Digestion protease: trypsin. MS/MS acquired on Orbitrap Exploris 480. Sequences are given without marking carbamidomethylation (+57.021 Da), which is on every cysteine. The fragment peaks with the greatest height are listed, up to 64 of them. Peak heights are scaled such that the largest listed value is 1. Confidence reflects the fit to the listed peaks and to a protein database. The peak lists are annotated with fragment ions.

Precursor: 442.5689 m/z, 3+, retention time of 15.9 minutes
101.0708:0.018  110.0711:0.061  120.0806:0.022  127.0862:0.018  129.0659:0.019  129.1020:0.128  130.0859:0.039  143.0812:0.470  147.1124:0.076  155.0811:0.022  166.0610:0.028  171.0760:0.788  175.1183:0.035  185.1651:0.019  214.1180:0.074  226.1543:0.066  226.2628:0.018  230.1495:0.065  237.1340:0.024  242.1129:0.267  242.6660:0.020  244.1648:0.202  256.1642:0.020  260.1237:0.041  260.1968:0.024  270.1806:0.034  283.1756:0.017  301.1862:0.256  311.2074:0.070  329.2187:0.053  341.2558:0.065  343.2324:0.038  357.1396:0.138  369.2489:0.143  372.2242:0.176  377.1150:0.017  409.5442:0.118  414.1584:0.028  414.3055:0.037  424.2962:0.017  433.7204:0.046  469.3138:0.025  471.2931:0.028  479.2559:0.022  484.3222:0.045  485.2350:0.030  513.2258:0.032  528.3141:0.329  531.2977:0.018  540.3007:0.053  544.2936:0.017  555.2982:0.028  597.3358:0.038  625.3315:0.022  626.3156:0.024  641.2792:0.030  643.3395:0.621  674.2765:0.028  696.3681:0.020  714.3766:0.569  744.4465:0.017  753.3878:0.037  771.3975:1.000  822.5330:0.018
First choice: none found
Neutral mass: 1324.685 Da